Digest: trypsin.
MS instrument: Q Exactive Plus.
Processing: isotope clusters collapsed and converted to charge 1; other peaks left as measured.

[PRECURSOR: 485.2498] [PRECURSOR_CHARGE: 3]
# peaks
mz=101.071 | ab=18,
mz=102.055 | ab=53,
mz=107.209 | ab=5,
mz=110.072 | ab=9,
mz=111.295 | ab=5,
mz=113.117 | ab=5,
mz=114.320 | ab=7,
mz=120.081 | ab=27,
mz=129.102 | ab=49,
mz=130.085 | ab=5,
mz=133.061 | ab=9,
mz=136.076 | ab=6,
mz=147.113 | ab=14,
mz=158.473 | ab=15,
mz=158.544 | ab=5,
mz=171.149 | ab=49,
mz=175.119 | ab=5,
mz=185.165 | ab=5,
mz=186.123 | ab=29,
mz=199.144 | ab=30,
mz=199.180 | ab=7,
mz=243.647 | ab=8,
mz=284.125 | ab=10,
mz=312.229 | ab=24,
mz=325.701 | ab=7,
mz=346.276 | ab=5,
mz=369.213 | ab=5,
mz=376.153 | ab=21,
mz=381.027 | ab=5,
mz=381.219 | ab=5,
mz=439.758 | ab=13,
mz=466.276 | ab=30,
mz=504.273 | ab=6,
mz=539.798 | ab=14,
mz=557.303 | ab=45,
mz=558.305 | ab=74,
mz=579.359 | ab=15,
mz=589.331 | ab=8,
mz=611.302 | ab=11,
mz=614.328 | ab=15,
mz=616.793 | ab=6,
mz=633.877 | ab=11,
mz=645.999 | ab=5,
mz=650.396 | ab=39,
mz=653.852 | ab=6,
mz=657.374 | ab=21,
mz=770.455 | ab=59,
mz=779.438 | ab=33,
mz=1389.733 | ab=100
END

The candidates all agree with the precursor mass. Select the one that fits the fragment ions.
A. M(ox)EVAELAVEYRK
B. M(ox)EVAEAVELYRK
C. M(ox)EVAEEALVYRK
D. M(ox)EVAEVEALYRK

The answer is D, M(ox)EVAEVEALYRK. How many b and y ions does each candidate match? 8 for A, 9 for B, 8 for C and 12 for D.

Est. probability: 99%
Explained peaks: 147.113 (y1), 466.276 (y3), 579.359 (y4), 650.396 (y5), 325.701 (y5++), 779.438 (y6), 439.758 (y7++), 504.273 (y8++), 539.798 (y9++), 589.331 (y10++), 653.852 (y11++), 376.153 (b3), 129.102 (y1-H2O), 130.085 (y1-NH3), 381.219 (y6-H2O++), 611.302 (b6-CH4SO), 102.055 (imm(E)), 136.076 (imm(Y))